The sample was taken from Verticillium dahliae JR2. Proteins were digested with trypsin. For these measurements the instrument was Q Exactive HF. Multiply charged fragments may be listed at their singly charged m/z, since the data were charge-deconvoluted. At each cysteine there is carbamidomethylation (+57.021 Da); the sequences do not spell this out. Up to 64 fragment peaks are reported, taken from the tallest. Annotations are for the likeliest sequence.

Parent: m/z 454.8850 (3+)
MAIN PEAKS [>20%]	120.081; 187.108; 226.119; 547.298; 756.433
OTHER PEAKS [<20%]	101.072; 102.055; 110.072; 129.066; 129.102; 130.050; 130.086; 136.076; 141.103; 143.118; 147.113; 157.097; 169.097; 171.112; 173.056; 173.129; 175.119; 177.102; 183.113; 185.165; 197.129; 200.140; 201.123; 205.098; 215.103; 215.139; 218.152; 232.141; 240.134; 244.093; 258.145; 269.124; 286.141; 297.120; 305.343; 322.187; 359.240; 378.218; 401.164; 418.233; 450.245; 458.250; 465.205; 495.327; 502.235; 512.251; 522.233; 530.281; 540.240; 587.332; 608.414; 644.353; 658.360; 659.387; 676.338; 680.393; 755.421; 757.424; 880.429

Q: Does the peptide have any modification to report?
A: None to report.

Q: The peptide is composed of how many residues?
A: The peptide is 13 residues long.

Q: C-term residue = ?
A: Residue: arginine (R).

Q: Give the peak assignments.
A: 175.12 y1+ +R | 322.19 y2+ +F | 450.25 y3+ +Q | 547.30 y4+ +P | 676.34 y5+ +E | 880.43 y7+ +GF | 244.09 b3+ +EGG | 540.24 b7+ | 297.12 b4-H2O+ | 465.21 b6-H2O+ | 522.23 b7-H2O+ | 102.06 a1+ | 226.12 internal-GAP | 240.13 internal-APA | 101.07 imm(Q) | 120.08 imm(F)

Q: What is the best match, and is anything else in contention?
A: {"EGGAPAGFEPQFR": "99%"}

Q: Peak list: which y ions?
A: y1, y2, y3, y4, y5 and y7.